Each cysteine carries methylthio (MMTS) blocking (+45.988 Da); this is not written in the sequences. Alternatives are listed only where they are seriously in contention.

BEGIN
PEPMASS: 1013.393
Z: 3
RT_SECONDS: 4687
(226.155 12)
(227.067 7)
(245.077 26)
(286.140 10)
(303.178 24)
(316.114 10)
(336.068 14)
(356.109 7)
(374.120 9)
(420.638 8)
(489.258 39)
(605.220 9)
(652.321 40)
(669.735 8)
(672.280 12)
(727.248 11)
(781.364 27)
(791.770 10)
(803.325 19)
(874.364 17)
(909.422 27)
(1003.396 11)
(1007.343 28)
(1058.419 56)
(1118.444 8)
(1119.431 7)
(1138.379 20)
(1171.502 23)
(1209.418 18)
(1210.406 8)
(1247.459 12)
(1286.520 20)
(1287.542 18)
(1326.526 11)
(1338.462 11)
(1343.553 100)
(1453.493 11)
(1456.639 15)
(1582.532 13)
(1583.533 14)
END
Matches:
1. CGEPKDTDDMAEDEIGDLCQEYWQR | 0.99
Mods: only the fixed ones; Chemical formula: C123H184N32O48S5; Calculated monoisotopic mass: 3037.1544 Da; Intensity explained: 85%; Bond coverage: 16 of 24; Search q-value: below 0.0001; Protein: Skin secretory protein xP2-like isoform X1 (LOC103514141, A0A1S3D9I6)
Annotated peaks:
  303.178 y2 +QR
  489.258 y3 +W
  652.321 y4 +Y
  781.364 y5 +E
  909.422 y6 +Q
  1058.419 y7 +C
  1171.502 y8 +L
  1286.520 y9 +D
  1343.553 y10 +G
  672.280 y10++
  1456.639 y11 +I
  336.068 b3 +CGE
  1007.343 b9
  1138.379 b10 +M
  1209.418 b11 +A
  605.220 b11++
  1338.462 b12 +E
  669.735 b12++
  1453.493 b13 +D
  727.248 b13++
  1582.532 b14 +E
  791.770 b14++
  1326.526 y10-NH3
  226.155 internal PK
  227.067 internal ED-H2O
  245.077 internal ED
  286.140 internal IGD
  316.114 internal AED
  356.109 internal EDE-H2O
  374.120 internal EDE
  1583.533 b14 isotope

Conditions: The sample under study is from Diaphorina citri. Enzymatic digestion was performed using trypsin. The instrument was Q Exactive.